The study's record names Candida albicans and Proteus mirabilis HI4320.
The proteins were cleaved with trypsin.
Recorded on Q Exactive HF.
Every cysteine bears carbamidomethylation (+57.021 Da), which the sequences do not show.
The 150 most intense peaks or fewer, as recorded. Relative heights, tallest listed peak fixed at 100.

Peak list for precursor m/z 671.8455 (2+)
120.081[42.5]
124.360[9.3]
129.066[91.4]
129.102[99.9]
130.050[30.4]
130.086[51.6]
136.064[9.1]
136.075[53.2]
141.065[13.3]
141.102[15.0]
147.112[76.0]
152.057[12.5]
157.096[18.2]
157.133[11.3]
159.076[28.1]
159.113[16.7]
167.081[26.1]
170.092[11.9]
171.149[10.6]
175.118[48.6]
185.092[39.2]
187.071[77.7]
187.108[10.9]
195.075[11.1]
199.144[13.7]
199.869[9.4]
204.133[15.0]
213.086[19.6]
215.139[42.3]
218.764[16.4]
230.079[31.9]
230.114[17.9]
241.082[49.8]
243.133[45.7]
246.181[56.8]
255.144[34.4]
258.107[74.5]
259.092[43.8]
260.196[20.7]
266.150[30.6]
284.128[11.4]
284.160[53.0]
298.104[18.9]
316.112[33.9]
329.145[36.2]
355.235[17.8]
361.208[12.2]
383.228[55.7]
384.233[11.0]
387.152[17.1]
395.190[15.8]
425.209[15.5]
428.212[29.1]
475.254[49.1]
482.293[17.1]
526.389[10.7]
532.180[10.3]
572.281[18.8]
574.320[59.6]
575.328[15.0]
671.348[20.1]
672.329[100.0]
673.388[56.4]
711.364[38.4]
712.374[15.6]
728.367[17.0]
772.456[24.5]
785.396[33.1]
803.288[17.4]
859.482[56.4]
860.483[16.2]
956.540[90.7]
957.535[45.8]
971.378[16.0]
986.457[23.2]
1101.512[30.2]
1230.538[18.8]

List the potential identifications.
AGEEPSVVVNDVK
ID confidence: 99%
Next best: n/a

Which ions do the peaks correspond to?
147.11: y1
246.18: y2
361.21: y3
475.25: y4
574.32: y5
772.46: y7
859.48: y8
956.54: y9
129.07: b2
258.11: b3
387.15: b4
129.10: y1-H2O
130.09: y1-NH3
230.11: a3
266.15: internal PSV-H2O
284.16: internal PSV
298.10: internal GEE-H2O
316.11: internal GEE
329.15: internal VND
383.23: internal PSVV
428.21: internal VVND
384.23: internal PSVV M+1
575.33: y5 M+1
860.48: y8 M+1
957.54: y9 M+1

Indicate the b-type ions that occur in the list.
b2, b3 and b4.

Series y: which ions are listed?
y1, y2, y3, y4, y5, y7, y8 and y9.

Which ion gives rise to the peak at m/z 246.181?
The m/z 246.181 peak is y2, meaning the last 2 residues (VK), charge 1+.